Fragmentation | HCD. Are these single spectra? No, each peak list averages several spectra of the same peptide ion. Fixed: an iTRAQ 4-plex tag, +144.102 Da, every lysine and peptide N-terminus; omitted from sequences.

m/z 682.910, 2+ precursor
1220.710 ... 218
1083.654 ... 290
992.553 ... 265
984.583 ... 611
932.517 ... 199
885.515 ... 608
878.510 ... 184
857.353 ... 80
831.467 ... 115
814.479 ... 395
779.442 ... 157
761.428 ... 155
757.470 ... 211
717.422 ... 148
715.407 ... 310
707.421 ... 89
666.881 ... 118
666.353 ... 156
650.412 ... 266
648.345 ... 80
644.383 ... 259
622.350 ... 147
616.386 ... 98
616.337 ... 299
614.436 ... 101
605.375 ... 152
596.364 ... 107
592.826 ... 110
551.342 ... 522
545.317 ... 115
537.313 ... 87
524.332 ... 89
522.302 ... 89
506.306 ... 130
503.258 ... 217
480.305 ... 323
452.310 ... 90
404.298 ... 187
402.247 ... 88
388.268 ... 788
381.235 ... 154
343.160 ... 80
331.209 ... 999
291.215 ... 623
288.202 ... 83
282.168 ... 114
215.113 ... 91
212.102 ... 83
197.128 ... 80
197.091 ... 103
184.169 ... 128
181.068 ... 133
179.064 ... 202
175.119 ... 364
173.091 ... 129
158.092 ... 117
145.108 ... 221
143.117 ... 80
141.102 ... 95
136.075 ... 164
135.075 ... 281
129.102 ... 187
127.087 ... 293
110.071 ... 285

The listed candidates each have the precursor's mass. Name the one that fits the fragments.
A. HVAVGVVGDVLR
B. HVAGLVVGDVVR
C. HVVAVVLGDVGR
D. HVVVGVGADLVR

Best fit: C
Per candidate, the matched b and y ions number 10 for A, 8 for B, 14 for C and 7 for D.

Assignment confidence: 0.99
Explained peaks: y_3+ = 331.209; y_10+ = 984.583; y_9+ = 885.515; b_4+ = 551.342; y_8+ = 814.479; y_1+ = 175.119; b_3+ = 480.305; y_7+ = 715.407; y_6+ = 616.337; y_11+ = 1083.654; imm H = 110.071; b_5+ = 650.412; cleaved tag = 145.108; y_5+ = 503.258; b_2+ = 381.235; y_1-NH3+ = 158.092; b_1+ = 282.168; y_2-NH3+ = 215.113; a_3+ = 452.310